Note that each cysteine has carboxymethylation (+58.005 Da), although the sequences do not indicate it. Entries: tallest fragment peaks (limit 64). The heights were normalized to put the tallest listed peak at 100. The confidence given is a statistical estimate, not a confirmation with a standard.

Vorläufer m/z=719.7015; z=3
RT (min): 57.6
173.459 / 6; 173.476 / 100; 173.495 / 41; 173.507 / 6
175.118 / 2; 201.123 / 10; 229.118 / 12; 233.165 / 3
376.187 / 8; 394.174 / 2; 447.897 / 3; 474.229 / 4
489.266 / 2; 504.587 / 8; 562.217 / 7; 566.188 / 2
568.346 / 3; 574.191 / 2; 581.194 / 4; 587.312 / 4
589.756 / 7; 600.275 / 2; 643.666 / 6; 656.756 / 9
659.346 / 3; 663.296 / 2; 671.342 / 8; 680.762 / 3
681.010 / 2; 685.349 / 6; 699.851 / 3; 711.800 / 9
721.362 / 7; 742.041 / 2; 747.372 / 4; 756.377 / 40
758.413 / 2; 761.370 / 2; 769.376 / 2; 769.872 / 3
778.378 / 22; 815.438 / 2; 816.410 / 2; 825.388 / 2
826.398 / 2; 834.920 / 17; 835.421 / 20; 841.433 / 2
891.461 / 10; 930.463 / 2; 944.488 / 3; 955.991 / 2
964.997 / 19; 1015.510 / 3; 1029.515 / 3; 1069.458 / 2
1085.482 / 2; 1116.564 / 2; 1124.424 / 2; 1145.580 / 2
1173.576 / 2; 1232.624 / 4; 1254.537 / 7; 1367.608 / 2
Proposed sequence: VEFLLN[+0.9840]AHSSKDEVQNAVR
ID confidence: high
Other contenders: n/a
Elemental formula: C93H149N27O32
Precursor error: -1.6 ppm
Matched intensity: 32%
Backbone bonds with an ion: 11 of 18
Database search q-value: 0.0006
Measured neutral mass: 2156.083 Da
Peak assignments: {"175.12": "y1", "201.12": "a2", "229.12": "b2", "376.19": "b3", "489.27": "b4", "643.67": "y17(3+)", "685.35": "y12(2+)", "769.38": "y14-H2O(2+)", "769.87": "y14-NH3(2+)", "778.38": "y14(2+)", "815.44": "y7", "826.40": "y15-NH3(2+)", "834.92": "y15(2+)", "835.42": "y15(2+)+i", "891.46": "y16(2+)", "930.46": "y8", "955.99": "y17-H2O(2+)", "965.00": "y17(2+)", "1029.52": "y18(2+)", "1145.58": "y10", "1232.62": "y11"}

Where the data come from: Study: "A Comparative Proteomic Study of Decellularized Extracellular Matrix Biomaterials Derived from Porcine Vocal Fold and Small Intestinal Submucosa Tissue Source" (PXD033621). Biological source: Sus scrofa. The study compares the proteomes of decellularized extracellular matrix (dECM) biomaterials from two porcine tissue sources. Native vocal fold tissue, vocal fold dECM, and a commercial small intestinal submucosa dECM were each analysed in six runs. Proteolysis was carried out with trypsin. The instrument was Orbitrap Fusion.